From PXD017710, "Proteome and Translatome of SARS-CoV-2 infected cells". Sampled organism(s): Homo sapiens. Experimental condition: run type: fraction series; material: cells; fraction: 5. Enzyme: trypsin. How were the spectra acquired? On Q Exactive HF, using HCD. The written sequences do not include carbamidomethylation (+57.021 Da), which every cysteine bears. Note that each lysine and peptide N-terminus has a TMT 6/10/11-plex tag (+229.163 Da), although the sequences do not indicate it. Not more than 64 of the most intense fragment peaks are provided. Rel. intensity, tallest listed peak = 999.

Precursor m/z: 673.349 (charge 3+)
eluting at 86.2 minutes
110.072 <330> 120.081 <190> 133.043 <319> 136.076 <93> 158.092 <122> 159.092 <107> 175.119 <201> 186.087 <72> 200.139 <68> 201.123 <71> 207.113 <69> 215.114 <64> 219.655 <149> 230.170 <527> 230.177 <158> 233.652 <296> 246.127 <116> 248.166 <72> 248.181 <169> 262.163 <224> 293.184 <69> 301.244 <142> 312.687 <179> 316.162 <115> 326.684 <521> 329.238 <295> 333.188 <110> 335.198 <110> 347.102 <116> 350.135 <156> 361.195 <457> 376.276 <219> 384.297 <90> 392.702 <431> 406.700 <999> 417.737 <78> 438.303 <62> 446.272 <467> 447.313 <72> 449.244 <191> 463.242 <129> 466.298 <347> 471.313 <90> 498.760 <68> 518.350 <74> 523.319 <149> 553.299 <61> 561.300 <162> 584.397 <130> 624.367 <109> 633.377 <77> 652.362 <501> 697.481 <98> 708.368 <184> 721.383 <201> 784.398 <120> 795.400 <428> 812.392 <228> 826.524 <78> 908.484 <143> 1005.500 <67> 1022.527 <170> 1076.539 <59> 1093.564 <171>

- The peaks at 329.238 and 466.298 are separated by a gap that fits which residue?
  The observed gap, 137.060, agrees with the residue mass of histidine (H), 137.059.

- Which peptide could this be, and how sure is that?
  {"VHGECIANLSFDITGR": "99%"}

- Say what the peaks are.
  - b5 2+, 406.700
- intact tag, 230.170
- b4 2+, 326.684
- b4, 652.362
- y4, 446.272
- y7, 795.400
- b2, 466.298
- Imm-H, 110.072
- Imm-C(cam), 133.043
- b2 2+, 233.652
- b1, 329.238
- b5, 812.392
- b3 2+, 262.163
- y1, 175.119
- Imm-F, 120.081
- y6, 708.368
- y10, 1093.564
- y9, 1022.527
- y5, 561.300
- internal-SFD, 350.135
- b3, 523.319
- y8, 908.484
- a1, 301.244
- b6 2+, 463.242
- y1-NH3, 158.092
- a5, 784.398
- internal-GEC, 347.102
- y3-NH3, 316.162
- y3, 333.188
- a4, 624.367
- internal-AN, 186.087
- internal-LS, 201.123
- b7 2+, 498.760
- y9-NH3, 1005.500
- y2-NH3, 215.114
- a2, 438.303
- y10-NH3, 1076.539

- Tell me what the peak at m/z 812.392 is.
  Assignment for m/z 812.392: b5, i.e. the first 5 residues (VHGEC), charge 1+.

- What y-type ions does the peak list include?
  y1, y3, y4, y5, y6, y7, y8, y9 and y10.